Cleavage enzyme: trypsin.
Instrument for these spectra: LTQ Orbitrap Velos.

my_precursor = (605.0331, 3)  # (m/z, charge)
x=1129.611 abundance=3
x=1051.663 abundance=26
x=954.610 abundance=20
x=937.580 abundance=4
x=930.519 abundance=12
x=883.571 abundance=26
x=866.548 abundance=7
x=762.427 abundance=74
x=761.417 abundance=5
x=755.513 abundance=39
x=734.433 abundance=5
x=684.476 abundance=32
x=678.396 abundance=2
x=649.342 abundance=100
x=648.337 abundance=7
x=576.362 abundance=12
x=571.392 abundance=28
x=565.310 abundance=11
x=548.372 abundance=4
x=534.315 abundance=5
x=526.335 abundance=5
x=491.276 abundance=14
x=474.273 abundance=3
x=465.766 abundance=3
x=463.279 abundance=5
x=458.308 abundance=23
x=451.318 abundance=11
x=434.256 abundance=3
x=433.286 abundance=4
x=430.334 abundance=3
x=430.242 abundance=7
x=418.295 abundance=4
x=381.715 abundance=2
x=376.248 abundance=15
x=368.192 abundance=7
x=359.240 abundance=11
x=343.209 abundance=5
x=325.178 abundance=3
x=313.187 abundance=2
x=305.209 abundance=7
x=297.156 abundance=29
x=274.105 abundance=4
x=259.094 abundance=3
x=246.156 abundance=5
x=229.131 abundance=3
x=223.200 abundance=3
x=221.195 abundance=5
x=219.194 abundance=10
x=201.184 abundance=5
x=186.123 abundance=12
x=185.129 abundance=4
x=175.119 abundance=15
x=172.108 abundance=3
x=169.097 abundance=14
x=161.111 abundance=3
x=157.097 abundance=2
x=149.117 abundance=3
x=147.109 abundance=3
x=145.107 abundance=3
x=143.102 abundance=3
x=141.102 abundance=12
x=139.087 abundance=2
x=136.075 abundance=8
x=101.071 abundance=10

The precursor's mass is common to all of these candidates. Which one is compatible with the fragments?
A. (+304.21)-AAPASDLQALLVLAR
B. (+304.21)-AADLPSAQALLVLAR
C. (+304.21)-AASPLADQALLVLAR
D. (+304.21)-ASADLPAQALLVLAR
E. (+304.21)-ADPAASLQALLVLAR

It is D, (+304.21)-ASADLPAQALLVLAR. The matched b and y ions number 11 for A, 12 for B, 12 for C, 18 for D and 12 for E.

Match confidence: very high, 99%
Identified fragments: 649.342 -> b4, 762.427 -> b5, 755.513 -> y7, 684.476 -> y6, 297.156 -> internal PAQ, 571.392 -> y5, 883.571 -> y8, 1051.663 -> y10, 458.308 -> y4, 954.610 -> y9, 175.119 -> y1, 376.248 -> b1, 169.097 -> internal PA, 930.519 -> b7, 141.102 -> internal PA-CO, 359.240 -> y3, 101.071 -> immonium Q, 368.192 -> internal PAQA, 866.548 -> y8-NH3, 734.433 -> a5, 526.335 -> y10 2+, 246.156 -> y2, 463.279 -> b2, 534.315 -> b3, 937.580 -> y9-NH3, 274.105 -> internal SAD, 185.129 -> internal AL, 1129.611 -> b9, 229.131 -> y2-NH3, 313.187 -> internal QAL